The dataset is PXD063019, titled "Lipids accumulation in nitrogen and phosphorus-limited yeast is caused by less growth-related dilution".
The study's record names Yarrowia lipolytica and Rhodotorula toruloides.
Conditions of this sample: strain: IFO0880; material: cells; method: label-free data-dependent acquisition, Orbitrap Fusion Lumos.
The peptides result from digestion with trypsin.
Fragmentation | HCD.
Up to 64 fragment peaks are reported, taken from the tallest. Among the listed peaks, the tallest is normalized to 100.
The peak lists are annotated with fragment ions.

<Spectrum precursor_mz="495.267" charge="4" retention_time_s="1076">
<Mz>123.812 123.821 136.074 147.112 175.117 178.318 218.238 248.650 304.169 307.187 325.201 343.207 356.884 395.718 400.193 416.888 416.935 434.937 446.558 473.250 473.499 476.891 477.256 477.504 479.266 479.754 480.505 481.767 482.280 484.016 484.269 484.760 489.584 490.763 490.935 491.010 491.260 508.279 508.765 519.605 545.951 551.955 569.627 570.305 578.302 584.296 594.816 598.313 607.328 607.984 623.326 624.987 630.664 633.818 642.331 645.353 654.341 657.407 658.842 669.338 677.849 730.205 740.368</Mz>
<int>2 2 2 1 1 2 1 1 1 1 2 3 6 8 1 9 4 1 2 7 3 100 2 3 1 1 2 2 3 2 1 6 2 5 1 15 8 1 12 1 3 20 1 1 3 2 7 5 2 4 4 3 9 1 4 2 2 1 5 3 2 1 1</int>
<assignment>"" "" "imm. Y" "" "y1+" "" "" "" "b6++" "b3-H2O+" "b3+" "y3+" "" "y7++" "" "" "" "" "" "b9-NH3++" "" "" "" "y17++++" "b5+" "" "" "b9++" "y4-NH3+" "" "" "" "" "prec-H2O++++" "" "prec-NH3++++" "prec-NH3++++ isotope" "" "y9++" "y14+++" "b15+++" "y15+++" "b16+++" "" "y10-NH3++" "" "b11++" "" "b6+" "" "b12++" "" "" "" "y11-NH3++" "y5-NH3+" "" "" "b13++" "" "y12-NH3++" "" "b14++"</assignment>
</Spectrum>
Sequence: APRPGQAQRPEGAYRAPR, very high
Bond coverage: 13 of 17
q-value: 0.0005